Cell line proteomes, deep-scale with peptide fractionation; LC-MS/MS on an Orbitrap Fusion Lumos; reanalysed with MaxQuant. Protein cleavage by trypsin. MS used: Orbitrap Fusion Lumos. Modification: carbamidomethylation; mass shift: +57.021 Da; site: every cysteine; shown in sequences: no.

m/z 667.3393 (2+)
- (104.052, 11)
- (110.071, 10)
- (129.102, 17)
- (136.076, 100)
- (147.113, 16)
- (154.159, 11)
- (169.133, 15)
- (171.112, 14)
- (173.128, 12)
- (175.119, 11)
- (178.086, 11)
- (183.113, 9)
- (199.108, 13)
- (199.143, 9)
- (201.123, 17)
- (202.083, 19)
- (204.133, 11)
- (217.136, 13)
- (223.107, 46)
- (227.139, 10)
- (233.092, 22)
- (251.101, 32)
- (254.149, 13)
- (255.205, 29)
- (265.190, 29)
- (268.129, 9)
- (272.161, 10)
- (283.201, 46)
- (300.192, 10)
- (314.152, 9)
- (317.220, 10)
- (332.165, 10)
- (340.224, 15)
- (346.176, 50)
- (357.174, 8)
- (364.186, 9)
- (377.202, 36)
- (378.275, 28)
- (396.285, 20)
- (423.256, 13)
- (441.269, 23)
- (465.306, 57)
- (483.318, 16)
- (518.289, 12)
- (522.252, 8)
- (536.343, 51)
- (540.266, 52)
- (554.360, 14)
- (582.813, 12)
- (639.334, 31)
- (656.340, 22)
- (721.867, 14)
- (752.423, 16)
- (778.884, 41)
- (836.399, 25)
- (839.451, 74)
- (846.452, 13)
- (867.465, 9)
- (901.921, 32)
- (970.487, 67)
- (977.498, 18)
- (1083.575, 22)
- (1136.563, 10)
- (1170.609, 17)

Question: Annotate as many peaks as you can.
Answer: 104.052 Imm-M; 129.102 y1-H2O; 136.076 Imm-Y; 147.113 y1; 173.128 internal-SL-CO; 183.113 internal-SL-H2O; 201.123 internal-SL; 223.107 a2; 233.092 b2-H2O; 251.101 b2; 300.192 internal-SLV; 314.152 internal-SLM-H2O; 332.165 internal-SLM; 346.176 b3-H2O; 364.186 b3; 377.202 y3; 522.252 y4-H2O; 540.266 y4; 639.334 y5; 752.423 y6; 839.451 y7; 970.487 y8; 1083.575 y9; 1170.609 y10

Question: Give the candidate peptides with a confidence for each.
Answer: YSLMSLVYTEK
Assignment confidence: near certain, 99%

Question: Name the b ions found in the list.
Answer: b2 and b3.